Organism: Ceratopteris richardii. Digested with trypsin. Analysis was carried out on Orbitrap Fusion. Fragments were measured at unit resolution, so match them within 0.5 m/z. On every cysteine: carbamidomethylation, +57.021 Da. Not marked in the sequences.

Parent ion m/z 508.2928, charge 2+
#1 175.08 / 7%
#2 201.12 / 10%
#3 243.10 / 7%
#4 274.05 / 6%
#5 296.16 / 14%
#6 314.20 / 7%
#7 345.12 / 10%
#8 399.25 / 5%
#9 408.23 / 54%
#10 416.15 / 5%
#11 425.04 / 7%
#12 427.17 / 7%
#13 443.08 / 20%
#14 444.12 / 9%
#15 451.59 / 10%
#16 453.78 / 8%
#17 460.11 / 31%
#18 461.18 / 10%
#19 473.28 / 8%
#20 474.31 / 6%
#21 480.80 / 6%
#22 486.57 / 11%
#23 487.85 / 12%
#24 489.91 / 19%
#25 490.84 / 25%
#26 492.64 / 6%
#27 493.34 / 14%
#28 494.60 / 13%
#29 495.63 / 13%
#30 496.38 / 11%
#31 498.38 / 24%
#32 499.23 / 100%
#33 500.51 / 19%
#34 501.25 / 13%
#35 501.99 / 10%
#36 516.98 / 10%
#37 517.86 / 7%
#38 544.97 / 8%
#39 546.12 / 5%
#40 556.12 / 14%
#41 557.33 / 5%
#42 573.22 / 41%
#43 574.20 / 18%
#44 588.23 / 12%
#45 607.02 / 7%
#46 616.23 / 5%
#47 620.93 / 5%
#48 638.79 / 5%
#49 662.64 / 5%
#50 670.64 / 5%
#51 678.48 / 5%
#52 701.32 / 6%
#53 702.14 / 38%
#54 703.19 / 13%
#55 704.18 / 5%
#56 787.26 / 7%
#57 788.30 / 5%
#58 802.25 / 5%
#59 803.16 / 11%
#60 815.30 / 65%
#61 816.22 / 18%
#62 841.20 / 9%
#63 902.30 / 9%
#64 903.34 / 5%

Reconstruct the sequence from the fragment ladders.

The precursor sits at m/z 508.2928 with charge 2+, so the neutral mass is 1014.571 Da.

Take water plus a proton (19.018) as the start and read the y series from the C-terminus:
y1 175.08: +156.06 = R
y2 274.05: +98.97 = V
y3 345.12: +71.07 = A
y4 460.11: +114.99 = D
y5 573.22: +113.11 = L/I
y6 702.14: +128.92 = E
y7 815.30: +113.16 = L/I
y8 902.30: +87.00 = S
MH+ exceeds the last y ion by 113.28, corresponding to L/I

b ladder as read from the N-terminus, with a proton (1.007) as the base:
b2 201.12: +200.11 = a gap, perhaps A + E, or L/I + S, or T + V
b3 314.20: +113.08 = L/I
b4 443.08: +128.88 = E
b? 841.20: +398.12 = a gap, left open
The whole peptide (MH+ - H2O) lies 156.37 above the last b ion, matching R

The matched peptide is LSLELDAVR, calculated mass 1014.571 Da. The mass differences alone cannot distinguish L from I.

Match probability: 99%
Labelled peaks: 175.08 (y(1)) | 201.12 (b(2)) | 274.05 (y(2)) | 314.20 (b(3)) | 345.12 (y(3)) | 408.23 (y(7)++) | 425.04 (b(4)-H2O) | 443.08 (b(4)) | 451.59 (y(8)++) | 460.11 (y(4)) | 461.18 (y(4) isotope) | 499.23 (p-H2O++) | 556.12 (b(5) or y(5)-NH3) | 573.22 (y(5)) | 574.20 (y(5) isotope) | 702.14 (y(6)) | 703.19 (y(6) isotope) | 815.30 (y(7)) | 816.22 (y(7) isotope) | 841.20 (b(8)) | 902.30 (y(8)) | 903.34 (y(8) isotope)